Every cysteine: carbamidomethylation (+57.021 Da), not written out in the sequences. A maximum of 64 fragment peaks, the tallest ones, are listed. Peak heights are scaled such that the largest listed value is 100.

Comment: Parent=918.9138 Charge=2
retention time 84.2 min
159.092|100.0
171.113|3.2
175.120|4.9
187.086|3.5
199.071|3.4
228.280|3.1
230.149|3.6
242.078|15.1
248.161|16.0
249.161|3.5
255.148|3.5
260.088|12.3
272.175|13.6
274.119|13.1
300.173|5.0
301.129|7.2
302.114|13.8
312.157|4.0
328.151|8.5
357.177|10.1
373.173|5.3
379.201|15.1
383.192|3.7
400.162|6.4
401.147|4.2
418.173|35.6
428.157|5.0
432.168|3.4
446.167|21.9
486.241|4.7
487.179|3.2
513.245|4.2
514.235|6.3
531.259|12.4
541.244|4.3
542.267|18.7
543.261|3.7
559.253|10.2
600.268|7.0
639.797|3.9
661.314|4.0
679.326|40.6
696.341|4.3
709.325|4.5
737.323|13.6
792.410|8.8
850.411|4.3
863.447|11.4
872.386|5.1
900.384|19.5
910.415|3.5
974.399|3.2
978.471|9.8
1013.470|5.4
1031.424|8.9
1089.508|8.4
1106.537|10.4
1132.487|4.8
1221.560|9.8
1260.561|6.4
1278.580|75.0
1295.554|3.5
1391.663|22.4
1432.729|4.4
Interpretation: GSDWLGDQDAIHYMTK
Match confidence: 0.99
Also possible: none in contention
Error: -1.0 ppm
Cleavages seen: 12 of 15
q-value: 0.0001
Taxon: Bombyx mori
Neutral mass: 1835.813 Da
Order not fixed by the main ion series: G1-D3, T15-K16
Peak identities: 159.092 = imm. W, 171.113 = internal-LG, 230.149 = y2-H2O, 242.078 = b3-H2O, 248.161 = y2, 260.088 = b3, 272.175 = internal-WL-CO, 274.119 = internal-DW-CO, 300.173 = internal-WL, 301.129 = internal-HY, 302.114 = internal-DW, 379.201 = y3, 418.173 = a4, 428.157 = b4-H2O, 432.168 = internal-HYM, 446.167 = b4, 531.259 = a5, 541.244 = b5-H2O, 542.267 = y4, 559.253 = b5, 639.797 = y11^2, 661.314 = y5-H2O, 679.326 = y5, 696.341 = y12^2, 792.410 = y6, 863.447 = y7, 910.415 = precursor-NH3^2, 974.399 = b9, 978.471 = y8, 1089.508 = y9-NH3, 1106.537 = y9, 1221.560 = y10, 1260.561 = y11-H2O, 1278.580 = y11, 1295.554 = b12, 1391.663 = y12

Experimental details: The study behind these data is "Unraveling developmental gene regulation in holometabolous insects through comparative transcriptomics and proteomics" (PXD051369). The analysed material came from Bombyx mori. Proteolysis was carried out with trypsin. MS2 spectra: HCD, acquired on Orbitrap Exploris 480.